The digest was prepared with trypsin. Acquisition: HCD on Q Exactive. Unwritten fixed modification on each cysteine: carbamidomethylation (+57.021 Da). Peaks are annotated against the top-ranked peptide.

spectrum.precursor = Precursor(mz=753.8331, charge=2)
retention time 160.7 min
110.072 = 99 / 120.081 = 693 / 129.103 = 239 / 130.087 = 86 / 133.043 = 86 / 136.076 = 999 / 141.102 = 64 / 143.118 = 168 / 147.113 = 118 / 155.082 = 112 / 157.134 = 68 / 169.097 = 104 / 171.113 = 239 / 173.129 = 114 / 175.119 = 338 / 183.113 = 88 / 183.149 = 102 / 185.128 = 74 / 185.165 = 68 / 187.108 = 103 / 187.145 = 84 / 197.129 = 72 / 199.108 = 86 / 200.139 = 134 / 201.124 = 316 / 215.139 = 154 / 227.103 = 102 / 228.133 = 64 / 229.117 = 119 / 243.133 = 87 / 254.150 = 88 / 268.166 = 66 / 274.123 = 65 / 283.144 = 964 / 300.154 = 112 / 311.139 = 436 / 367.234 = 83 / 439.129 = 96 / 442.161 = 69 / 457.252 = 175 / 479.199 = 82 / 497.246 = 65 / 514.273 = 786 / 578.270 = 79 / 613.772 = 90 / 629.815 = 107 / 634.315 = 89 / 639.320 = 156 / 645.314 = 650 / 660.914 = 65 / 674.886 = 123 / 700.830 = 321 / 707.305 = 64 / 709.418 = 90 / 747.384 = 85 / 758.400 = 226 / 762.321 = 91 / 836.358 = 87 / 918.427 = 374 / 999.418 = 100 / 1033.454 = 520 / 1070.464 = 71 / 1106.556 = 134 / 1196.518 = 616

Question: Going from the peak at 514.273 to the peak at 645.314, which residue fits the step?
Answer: Observed 131.041, residue mass 131.040, matched to methionine (M).

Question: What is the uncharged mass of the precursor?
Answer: The m/z less the proton mass (1.00728), all multiplied by 2, is 1505.652 Da.

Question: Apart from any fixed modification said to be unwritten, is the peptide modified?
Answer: No, there is none to report.

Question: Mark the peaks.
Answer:
  120.081 imm. F
  133.043 imm. C(cam)
  136.076 imm. Y
  155.082 int(GP)
  175.119 y(1)
  274.123 int(CL)
  283.144 a(2)
  311.139 b(2)
  439.129 int(YDC)
  442.161 int(YYD)
  457.252 y(4)
  497.246 y(5)-NH3
  514.273 y(5)
  645.314 y(6)
  758.400 y(7)
  918.427 y(8)
  1033.454 y(9)
  1196.518 y(10)

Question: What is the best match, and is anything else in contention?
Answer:
* FYYDCLMGPNAR 99%

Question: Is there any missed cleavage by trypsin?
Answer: No.

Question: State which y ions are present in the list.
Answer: y1, y4, y5, y6, y7, y8, y9 and y10.